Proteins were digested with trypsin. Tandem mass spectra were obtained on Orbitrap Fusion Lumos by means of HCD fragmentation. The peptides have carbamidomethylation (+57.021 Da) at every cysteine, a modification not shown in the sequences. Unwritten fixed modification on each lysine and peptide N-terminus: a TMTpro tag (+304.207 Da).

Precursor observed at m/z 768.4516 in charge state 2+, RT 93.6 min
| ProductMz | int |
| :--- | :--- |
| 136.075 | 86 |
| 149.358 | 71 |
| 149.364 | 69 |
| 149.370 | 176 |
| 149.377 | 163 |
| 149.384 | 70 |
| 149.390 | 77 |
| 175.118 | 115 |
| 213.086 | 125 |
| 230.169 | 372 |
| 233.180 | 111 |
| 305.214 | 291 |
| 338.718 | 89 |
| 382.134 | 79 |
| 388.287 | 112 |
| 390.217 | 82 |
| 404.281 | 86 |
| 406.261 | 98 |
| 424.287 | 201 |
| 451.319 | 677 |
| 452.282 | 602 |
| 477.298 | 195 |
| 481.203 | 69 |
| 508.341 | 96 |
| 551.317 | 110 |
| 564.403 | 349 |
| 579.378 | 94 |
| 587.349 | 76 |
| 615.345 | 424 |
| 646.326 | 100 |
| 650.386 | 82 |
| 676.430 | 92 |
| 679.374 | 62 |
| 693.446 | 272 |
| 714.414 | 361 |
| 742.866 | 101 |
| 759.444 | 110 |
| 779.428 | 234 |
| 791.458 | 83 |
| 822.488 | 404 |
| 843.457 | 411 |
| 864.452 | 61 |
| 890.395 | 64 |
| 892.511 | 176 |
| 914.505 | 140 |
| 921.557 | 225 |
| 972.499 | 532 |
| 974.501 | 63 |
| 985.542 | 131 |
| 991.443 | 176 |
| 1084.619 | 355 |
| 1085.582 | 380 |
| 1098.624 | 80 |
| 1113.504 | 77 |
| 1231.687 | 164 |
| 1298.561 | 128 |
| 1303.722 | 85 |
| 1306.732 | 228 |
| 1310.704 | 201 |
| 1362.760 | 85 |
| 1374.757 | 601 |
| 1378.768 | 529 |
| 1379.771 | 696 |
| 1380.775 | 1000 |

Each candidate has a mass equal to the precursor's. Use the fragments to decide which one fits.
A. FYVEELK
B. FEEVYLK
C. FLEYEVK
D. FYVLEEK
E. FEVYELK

The answer is A. Match counts for b and y ions: 12 for A, 6 for B, 4 for C, 8 for D and 8 for E.

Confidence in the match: 99%
Ions assigned: y1 451.319, y2 564.403, y3 693.446, y4 822.488, y5 921.557, y6 1084.619, b1 452.282, b2 615.345, b3 714.414, b4 843.457, b5 972.499, b6 1085.582, a1 424.287, a2 587.349, precursor-H2O²⁺ 759.444, imm. Y 136.075, intact tag 305.214